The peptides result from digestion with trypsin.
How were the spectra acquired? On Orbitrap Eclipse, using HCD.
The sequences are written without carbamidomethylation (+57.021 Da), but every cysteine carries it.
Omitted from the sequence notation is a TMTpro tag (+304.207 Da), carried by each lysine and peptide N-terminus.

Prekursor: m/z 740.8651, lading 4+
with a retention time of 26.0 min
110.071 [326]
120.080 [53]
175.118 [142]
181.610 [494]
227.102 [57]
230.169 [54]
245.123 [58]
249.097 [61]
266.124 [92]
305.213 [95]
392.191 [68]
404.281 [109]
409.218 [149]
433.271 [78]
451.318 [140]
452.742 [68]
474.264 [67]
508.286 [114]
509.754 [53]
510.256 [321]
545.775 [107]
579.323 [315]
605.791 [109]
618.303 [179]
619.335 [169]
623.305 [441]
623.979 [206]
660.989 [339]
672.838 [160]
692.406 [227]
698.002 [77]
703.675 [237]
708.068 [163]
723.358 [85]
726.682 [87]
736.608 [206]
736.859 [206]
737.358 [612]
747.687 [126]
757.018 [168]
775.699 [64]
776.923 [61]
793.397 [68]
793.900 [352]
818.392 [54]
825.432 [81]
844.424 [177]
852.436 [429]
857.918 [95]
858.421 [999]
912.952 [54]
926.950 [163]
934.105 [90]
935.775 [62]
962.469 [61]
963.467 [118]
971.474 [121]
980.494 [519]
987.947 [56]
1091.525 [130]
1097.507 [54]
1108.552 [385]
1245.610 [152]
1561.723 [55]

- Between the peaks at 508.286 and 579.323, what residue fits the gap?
  Peak-to-peak difference 71.037; matches alanine (A), residue mass 71.037.

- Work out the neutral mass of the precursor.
  (m/z − 1.00728) × 4 = 2959.431 Da.

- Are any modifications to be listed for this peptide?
  None to report.

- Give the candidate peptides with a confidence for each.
  QGEERDPEVELEHQQCLAVFSR
Assignment confidence: 99%

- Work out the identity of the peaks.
  858.421,b12^2
737.358,b10^2
980.494,y8
623.305,b8^2
852.436,y7
1108.552,y9
793.900,b11^2
660.989,b14^3
110.071,imm(H)
510.256,b6^2
579.323,y5
703.675,b15^3
692.406,y6
736.859,p-NH3^4+i
736.608,p-NH3^4
618.303,b13^3
619.335,b3
757.018,b16^3
926.950,b13^2
672.838,b9^2
1245.610,b8
409.218,y3
175.118,y1
1091.525,y9-NH3
971.474,y16^2
963.467,y8-NH3
508.286,y4
545.775,y9-H2O^2
305.213,intact tag
266.124,internal HQ
433.271,b1
392.191,y3-NH3
452.742,b5^2
245.123,y2-NH3
227.102,internal PE
818.392,b18^3
120.080,imm(F)

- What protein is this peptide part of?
  N-alpha-acetyltransferase 35, NatC auxiliary subunit (NAA35, Q5VZE5), residues 215 to 236.

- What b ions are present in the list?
  b1, b3, b5, b6, b8, b9, b10, b11, b12, b13, b14, b15, b16 and b18.

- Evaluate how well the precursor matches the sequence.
  The expected m/z is 740.8677, making the error -3.6 ppm.

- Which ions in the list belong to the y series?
  y1, y3, y4, y5, y6, y7, y8, y9 and y16.